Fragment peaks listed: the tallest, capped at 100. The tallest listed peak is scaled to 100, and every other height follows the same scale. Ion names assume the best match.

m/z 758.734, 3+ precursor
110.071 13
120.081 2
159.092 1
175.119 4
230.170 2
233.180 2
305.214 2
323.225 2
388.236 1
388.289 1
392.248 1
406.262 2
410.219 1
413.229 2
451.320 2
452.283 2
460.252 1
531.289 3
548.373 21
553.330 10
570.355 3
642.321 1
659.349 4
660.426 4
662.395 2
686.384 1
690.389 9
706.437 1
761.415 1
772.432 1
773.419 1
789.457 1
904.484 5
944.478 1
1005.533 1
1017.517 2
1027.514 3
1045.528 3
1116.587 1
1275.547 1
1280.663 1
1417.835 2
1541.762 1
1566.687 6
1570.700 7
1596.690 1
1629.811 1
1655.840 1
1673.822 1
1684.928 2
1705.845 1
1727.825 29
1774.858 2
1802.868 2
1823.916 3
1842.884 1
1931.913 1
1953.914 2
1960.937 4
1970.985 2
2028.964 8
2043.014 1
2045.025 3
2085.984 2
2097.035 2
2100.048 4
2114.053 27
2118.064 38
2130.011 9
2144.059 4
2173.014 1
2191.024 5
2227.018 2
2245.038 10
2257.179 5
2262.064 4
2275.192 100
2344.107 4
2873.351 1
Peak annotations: {"451.320": "y1 +K[TMTpro]", "548.373": "y2 +P", "1017.517": "y7", "1116.587": "y8 +V", "452.283": "b1 +[TMTpro]-F", "686.384": "b3 +SF", "773.419": "b4 +S", "944.478": "b6 +GN", "1045.528": "b7 +T", "1027.514": "b7-18", "120.081": "Imm-F", "305.214": "whole tag"}
Likeliest peptide: [TMTpro]-FSFSGNTLVSSSADPK[TMTpro], carrying a sodium ion in place of a proton (+21.982 Da) at an undetermined site
Estimated confidence: low, 40%
Also possible: -
Neutral mass: 2273.180 Da

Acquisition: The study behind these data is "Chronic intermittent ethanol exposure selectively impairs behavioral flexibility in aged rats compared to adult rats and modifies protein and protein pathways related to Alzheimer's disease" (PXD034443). Sample source (organism): Rattus norvegicus. Conditions of this sample: material: hippocampus; time: aged (70 weeks old at start); tmt mix: ethanol gavage and water gavage rats; fraction: 13. The peptides result from digestion with trypsin. The mass spectrometer was Q Exactive HF.